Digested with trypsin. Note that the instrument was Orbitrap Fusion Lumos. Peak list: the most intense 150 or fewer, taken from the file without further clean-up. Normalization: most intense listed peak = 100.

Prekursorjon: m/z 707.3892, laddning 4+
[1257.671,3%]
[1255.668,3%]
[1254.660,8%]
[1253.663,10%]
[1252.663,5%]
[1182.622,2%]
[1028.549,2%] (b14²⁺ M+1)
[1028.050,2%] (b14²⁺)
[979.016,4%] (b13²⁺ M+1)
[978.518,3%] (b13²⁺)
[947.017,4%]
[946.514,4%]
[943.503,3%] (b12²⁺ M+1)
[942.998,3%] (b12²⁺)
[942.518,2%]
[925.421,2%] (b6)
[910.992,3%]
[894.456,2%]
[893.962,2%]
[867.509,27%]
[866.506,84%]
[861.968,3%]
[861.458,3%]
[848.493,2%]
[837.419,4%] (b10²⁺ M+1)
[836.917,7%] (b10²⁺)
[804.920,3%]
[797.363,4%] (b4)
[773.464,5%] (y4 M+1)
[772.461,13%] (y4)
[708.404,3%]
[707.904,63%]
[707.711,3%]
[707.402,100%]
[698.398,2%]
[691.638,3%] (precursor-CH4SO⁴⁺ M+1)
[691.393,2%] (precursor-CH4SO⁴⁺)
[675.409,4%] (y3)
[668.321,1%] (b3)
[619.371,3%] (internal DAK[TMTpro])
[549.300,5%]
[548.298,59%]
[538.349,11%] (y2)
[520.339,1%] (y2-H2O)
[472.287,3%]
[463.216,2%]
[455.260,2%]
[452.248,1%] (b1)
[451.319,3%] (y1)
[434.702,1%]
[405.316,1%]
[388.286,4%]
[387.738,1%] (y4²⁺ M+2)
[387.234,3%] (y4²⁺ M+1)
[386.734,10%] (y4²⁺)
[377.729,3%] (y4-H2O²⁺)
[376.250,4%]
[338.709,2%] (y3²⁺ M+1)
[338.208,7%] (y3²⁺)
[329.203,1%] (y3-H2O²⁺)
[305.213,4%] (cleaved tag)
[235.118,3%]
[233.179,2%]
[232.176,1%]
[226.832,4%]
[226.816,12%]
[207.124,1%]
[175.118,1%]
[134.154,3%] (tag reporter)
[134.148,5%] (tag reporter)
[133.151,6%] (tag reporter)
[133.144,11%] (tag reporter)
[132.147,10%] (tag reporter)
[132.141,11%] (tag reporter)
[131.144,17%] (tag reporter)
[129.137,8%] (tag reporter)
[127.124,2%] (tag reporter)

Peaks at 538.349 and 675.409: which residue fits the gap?
Gap of 137.060 observed, consistent with residue mass 137.059 for histidine (H).

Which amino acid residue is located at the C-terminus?
Residue: lysine (K).

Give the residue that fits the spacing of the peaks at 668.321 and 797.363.
A gap of 129.042 fits glutamate (E), residue mass 129.043.

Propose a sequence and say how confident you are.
{"[TMTpro]-M[Oxidation]TDEAGEDAK[TMTpro]LVAVPHSK[TMTpro]": 0.99}

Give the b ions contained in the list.
b1, b3, b4, b6, b10, b12, b13 and b14.

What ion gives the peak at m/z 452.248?
The ion observed at m/z 452.248 is b1. It represents the first residue (M), charge 1+.

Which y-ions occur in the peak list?
y1, y2, y3 and y4.